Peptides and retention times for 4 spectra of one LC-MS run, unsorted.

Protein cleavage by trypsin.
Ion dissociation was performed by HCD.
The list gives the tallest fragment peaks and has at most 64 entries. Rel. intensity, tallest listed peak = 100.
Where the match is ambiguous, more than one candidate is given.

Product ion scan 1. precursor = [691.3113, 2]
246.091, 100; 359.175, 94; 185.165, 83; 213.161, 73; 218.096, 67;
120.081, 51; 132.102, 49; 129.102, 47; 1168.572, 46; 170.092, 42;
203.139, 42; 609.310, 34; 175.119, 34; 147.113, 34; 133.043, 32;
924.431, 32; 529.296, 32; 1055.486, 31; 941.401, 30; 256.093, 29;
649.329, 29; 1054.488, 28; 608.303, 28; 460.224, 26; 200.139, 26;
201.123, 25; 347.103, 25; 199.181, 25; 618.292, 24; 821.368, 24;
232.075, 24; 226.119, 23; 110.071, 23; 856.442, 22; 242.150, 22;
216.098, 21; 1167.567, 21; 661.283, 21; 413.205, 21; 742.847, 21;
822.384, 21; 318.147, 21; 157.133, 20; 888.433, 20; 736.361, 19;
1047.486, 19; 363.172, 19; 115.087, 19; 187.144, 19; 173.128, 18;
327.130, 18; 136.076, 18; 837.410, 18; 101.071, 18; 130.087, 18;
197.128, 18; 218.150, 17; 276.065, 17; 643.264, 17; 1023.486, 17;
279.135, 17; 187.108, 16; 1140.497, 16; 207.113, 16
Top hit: NMITGTSQADC[Carbamidomethyl]AI - firm
Ion assignments:
- y(1)+, 132.102
- y(2)+, 203.139
- y(3)+, 363.172
- b(2)+, 246.091
- b(3)+, 359.175
- b(4)+, 460.224
- b(6)+, 618.292
- a(2)+, 218.096
- internal-ADC[Carbamidomethyl], 347.103
- imm Q, 101.071
- imm C(cam), 133.043
RT: 85.3 min

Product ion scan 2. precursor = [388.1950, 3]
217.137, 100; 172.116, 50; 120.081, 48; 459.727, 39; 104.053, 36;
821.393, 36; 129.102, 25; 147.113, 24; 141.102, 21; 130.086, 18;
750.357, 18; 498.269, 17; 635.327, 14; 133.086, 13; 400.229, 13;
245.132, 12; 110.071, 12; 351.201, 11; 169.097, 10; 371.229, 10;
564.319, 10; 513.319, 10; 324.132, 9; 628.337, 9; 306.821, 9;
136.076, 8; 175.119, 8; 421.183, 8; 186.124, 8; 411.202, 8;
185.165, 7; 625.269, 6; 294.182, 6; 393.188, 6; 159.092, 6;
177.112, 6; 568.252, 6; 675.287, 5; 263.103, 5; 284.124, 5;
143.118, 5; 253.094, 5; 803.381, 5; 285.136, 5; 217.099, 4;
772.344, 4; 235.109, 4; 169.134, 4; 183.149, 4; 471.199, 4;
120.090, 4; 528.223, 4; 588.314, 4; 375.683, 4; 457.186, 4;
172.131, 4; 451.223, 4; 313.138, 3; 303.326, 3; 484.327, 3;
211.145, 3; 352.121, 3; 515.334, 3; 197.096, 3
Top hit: MLPADHFGFK - firm
Ion assignments:
- y(1)+, 147.113
- y(2)+, 294.182
- y(3)+, 351.201
- y(4)+, 498.269
- y(5)+, 635.327
- y(6)+, 750.357
- y(6)++, 375.683
- y(7)+, 821.393
- y(7)++, 411.202
- y(8)++, 459.727
- y(8)+++, 306.821
- b(2)+, 245.132
- y(1)-H2O+, 129.102
- y(1)-NH3+, 130.086
- y(7)-H2O+, 803.381
- y(8)-NH3++, 451.223
- a(2)+, 217.137
- internal-PA-CO, 141.102
- internal-PA, 169.097
- internal-LP-CO, 183.149
- internal-LP, 211.145
- internal-DH, 253.094
- internal-PAD, 284.124
- internal-HF, 285.136
- internal-ADH, 324.132
- internal-PADH, 421.183
- internal-DHFG, 457.186
- internal-ADHF, 471.199
- internal-PADHF, 568.252
- internal-PADHFG, 625.269
- imm M, 104.053
- imm H, 110.071
- imm F, 120.081
RT: 72.5 min

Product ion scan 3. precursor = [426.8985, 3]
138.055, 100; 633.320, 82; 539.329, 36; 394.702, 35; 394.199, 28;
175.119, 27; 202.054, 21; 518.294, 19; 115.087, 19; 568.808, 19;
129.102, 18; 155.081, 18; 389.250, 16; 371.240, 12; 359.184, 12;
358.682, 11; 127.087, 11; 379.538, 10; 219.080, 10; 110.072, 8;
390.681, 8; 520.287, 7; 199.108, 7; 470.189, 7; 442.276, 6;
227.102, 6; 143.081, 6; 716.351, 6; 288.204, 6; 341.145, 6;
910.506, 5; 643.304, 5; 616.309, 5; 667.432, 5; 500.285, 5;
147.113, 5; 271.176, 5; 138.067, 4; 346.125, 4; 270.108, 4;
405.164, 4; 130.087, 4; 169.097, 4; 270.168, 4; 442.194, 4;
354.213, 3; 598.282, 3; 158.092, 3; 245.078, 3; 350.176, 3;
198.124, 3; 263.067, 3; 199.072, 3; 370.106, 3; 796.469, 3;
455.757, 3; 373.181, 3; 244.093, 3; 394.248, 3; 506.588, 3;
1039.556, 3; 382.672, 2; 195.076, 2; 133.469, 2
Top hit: AAPENEKPAPVR - firm
Ion assignments:
- y(1)+, 175.119
- y(3)+, 371.240
- y(4)+, 442.276
- y(5)+, 539.329
- y(5)++, 270.168
- y(6)+, 667.432
- y(7)+, 796.469
- y(8)+, 910.506
- y(8)++, 455.757
- y(9)+, 1039.556
- y(9)++, 520.287
- y(10)++, 568.808
- y(10)+++, 379.538
- b(2)+, 143.081
- y(1)-NH3+, 158.092
- y(3)-NH3+, 354.213
- a(2)+, 115.087
- internal-PEN, 341.145
- internal-PENE, 470.189
- internal-PENEK, 598.282
RT: 28.4 min

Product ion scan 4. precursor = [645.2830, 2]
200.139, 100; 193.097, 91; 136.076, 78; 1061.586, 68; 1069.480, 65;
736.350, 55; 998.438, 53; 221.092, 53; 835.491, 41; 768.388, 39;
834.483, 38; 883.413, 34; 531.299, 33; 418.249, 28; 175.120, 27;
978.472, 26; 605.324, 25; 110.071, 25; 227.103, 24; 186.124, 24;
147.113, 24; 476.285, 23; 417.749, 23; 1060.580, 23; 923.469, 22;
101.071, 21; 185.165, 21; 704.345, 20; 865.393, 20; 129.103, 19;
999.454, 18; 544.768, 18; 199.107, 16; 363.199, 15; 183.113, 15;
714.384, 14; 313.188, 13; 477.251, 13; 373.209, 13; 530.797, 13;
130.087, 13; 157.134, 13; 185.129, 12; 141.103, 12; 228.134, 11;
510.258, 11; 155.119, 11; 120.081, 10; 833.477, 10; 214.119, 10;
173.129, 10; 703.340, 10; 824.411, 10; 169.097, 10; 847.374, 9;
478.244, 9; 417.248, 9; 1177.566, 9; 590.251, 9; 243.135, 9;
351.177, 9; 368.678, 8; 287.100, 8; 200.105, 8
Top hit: GYADDYELSTR - firm
Ion assignments:
- y(1)+, 175.120
- y(3)+, 363.199
- y(4)+, 476.285
- y(5)+, 605.324
- y(6)+, 768.388
- y(7)+, 883.413
- y(8)+, 998.438
- y(9)+, 1069.480
- b(2)+, 221.092
- y(7)-H2O+, 865.393
- a(2)+, 193.097
- imm Y, 136.076
RT: 65.6 min